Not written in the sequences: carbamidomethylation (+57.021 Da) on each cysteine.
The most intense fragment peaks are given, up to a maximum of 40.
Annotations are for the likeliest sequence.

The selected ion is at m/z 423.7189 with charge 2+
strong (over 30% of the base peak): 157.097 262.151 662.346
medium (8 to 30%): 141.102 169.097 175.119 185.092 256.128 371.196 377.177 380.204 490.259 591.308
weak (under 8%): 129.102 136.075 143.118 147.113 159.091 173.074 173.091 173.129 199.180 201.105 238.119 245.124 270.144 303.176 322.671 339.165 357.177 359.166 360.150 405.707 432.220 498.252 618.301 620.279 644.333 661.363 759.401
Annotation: 141.102: internal-PA-CO, 157.097: a2, 169.097: internal-PA, 175.119: y1, 185.092: b2, 238.119: b3-H2O, 245.124: y2-NH3, 256.128: b3, 262.151: y2, 322.671: y6-H2O 2+, 371.196: y7-H2O 2+, 380.204: y7 2+, 498.252: b5, 591.308: y5, 644.333: y6-H2O, 662.346: y6, 759.401: y7
Rank 1: SPAIESSR
How sure: 98%
Elemental formula: C34H59N11O14
Monoisotopic mass: 845.4243 Da
Mass error: -1.2 ppm
Explained intensity: 73%
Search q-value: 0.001
Taxon: Rattus norvegicus
Neutral mass: 845.423 Da
Order taken from the database: I4-E5

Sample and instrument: Organisms in this study: Mus musculus and Rattus norvegicus. The peptides result from digestion with trypsin.